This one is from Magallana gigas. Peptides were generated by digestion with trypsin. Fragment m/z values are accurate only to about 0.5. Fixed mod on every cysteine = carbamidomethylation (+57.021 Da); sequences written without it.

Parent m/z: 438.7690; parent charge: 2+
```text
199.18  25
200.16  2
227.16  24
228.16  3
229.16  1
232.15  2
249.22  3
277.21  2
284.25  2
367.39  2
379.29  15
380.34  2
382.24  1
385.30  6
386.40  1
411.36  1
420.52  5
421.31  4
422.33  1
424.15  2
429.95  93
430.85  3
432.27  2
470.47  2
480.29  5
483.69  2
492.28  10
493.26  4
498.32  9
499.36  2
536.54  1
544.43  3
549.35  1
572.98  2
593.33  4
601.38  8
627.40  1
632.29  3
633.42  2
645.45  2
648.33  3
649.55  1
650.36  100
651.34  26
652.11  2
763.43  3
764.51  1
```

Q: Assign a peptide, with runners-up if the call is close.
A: LSALLFGR
Estimated confidence: 95%

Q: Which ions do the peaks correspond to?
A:
m/z 232.15: y2
m/z 379.29: y3
m/z 492.28: y4
m/z 763.43: y7
m/z 385.30: b4
m/z 498.32: b5
m/z 480.29: b5-18
m/z 429.95: prec-18^2+
m/z 380.34: y3 M+1
m/z 386.40: b4 M+1
m/z 493.26: y4 M+1
m/z 499.36: b5 M+1
m/z 764.51: y7 M+1

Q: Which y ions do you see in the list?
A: y2, y3, y4 and y7.

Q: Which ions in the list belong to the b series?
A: b4 and b5.